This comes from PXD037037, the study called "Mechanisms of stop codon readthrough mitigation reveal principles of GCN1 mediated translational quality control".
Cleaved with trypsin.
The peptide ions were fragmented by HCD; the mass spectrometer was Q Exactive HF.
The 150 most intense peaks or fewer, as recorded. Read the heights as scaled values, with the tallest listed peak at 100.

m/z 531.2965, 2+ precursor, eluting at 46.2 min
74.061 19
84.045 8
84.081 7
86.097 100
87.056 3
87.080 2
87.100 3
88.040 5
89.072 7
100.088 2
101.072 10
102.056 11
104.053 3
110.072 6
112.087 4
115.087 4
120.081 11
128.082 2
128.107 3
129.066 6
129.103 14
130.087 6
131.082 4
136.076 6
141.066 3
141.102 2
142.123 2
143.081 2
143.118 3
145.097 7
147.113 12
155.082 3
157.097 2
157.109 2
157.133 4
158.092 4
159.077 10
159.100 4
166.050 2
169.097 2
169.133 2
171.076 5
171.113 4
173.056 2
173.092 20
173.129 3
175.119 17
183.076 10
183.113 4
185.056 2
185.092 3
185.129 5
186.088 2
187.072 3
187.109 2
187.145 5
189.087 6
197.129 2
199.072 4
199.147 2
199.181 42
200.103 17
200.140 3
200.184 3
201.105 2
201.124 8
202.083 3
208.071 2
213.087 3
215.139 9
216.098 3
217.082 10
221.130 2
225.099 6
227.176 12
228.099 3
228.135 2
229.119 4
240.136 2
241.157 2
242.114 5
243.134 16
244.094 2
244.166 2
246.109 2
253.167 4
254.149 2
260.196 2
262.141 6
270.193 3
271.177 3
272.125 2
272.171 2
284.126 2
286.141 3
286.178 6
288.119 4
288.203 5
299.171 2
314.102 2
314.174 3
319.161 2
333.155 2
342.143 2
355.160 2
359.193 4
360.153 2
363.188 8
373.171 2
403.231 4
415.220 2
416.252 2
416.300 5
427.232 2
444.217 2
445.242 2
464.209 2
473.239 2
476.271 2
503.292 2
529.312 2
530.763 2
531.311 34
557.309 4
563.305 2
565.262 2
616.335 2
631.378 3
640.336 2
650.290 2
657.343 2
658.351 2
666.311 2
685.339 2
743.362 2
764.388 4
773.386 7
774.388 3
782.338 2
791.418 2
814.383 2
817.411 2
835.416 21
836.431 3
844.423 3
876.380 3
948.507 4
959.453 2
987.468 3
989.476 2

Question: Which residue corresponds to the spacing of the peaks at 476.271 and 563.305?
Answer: Taking the difference yields 87.034, in agreement with serine (S), residue mass 87.032.

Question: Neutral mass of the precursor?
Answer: Using (m/z − 1.00728) × 2, the mass is 1060.578 Da.

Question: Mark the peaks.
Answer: T immonium (74.061), K-NH3 immonium (84.081), L/I immonium (86.097), N immonium (87.056), L/I immonium iso1 (87.100), D immonium (88.040), y1-H2O (129.103), y1-NH3 (130.087), y1 (147.113), a2 (199.181), a2 iso1 (200.184), b2 (227.176), y2 (262.141), internal ASNS (360.153), y3 (363.188), y4 (476.271), y5 (563.305), y7 (764.388), y8-H2O (817.411), y8 (835.416), y9 (948.507)

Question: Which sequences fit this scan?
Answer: IIASNSLTDK
Estimated confidence: 0.99
Other candidates: -

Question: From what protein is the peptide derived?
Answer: Lon protease homolog 2, peroxisomal (lonp-2, Q9XW87, Caenorhabditis elegans), residues 132 to 141.

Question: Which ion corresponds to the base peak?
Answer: What appears at m/z 86.097 is L/I immonium, namely the immonium ion of leucine or isoleucine.